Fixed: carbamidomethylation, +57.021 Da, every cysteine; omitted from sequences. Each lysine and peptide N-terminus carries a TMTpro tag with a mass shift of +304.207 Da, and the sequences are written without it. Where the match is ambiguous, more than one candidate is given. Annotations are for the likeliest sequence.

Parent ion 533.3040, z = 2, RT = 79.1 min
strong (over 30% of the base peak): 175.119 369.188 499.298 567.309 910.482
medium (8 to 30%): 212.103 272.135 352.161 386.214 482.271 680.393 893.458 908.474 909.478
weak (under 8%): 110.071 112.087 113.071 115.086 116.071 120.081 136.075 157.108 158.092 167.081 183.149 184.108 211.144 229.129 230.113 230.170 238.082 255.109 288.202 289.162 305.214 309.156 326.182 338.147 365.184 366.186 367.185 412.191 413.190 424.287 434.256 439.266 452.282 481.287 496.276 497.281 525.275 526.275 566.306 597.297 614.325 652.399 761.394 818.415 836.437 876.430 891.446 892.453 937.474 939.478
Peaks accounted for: y1 175.119, y3 289.162, y4 386.214, y5 499.298, y6 614.325, b1 452.282, b2 567.309, b3 680.393, y1-H2O 157.108, y1-NH3 158.092, y3-NH3 272.135, y4-NH3 369.188, y5-NH3 482.271, y6-NH3 597.297, a1 424.287, a3 652.399, LP-CO internal 183.149, LP internal 211.144, PGG internal 212.103, R-NH3 immonium 112.087, F immonium 120.081, tag ion 305.214
Sequences that fit:
#1 FDLPGGR | 70%
Neutral mass: 1064.593 Da

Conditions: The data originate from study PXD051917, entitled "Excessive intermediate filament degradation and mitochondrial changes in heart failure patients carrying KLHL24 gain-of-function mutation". Species of origin: Homo sapiens. Digestion enzyme: trypsin. MS instrument: Orbitrap Exploris 480 | fragmentation: HCD.